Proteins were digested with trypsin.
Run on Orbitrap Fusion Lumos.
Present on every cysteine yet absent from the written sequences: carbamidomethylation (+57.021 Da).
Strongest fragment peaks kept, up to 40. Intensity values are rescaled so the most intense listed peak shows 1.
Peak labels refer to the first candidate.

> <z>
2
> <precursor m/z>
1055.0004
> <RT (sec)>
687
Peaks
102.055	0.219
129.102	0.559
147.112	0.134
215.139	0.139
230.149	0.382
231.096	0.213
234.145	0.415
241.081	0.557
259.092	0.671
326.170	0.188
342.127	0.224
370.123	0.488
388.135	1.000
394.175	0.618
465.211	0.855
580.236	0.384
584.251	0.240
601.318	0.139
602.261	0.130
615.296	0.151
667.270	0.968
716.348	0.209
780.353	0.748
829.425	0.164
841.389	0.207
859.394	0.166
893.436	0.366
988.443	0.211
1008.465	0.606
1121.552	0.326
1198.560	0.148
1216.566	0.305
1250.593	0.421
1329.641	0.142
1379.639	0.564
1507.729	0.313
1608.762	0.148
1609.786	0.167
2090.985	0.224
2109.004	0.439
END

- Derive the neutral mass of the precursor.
  It comes to 2107.986 Da, via (m/z − 1.00728) × 2.

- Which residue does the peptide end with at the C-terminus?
  Lysine, i.e. K.

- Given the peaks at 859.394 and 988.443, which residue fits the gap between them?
  The two peaks differ by 129.049; this matches glutamate (E), residue mass 129.043.

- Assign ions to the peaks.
  147.11 y1
234.15 y2
394.18 y3
465.21 y4
580.24 y5
667.27 y6
780.35 y7
893.44 y8
1008.47 y9
1121.55 y10
1250.59 y11
1379.64 y12
1507.73 y13
1608.76 y14
259.09 b2
388.14 b3
602.26 b5
859.39 b7
988.44 b8
1216.57 b10
1329.64 b11
129.10 y1-H2O
241.08 b2-H2O
370.12 b3-H2O
584.25 b5-H2O
841.39 b7-H2O
102.06 a1
231.10 a2
215.14 internal-IT
230.15 internal-TK

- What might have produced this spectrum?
  1. EEEITKEEIDILSDACSK	99%

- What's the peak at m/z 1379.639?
  The signal at m/z 1379.639 is annotated y12: the last 12 residues (EEIDILSDACSK), charge 1+.